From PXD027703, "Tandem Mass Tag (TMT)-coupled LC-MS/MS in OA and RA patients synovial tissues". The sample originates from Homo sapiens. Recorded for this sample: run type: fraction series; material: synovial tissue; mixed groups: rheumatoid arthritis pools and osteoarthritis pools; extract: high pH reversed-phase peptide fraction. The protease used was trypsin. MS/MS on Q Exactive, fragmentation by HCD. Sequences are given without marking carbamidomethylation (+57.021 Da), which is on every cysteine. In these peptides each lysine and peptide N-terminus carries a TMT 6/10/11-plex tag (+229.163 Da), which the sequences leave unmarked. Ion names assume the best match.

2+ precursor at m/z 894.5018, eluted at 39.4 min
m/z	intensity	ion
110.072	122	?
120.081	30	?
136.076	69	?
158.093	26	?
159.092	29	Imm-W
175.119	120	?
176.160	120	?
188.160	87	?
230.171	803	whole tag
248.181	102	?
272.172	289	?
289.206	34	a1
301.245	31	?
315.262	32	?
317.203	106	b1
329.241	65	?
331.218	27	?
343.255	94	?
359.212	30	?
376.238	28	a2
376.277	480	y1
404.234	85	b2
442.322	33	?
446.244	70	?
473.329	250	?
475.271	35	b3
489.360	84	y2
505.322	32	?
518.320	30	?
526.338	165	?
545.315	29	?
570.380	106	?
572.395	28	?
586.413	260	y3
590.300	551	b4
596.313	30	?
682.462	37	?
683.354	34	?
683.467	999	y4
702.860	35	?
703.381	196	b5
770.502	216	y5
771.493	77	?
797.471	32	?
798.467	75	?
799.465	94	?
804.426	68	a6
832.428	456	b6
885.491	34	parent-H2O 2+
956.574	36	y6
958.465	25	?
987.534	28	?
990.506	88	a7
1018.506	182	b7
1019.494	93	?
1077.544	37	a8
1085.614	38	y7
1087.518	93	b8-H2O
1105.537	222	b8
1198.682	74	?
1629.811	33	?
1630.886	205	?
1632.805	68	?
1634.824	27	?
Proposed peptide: SSADLEWSPPLK, confident
Mods: only the fixed ones; Precursor mass error: +1.1 ppm; Backbone bonds with an ion: 11 of 11; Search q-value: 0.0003; Protein match: Titin (TTN, Q8WZ42); Species: Homo sapiens; Observed mass: 1786.989 Da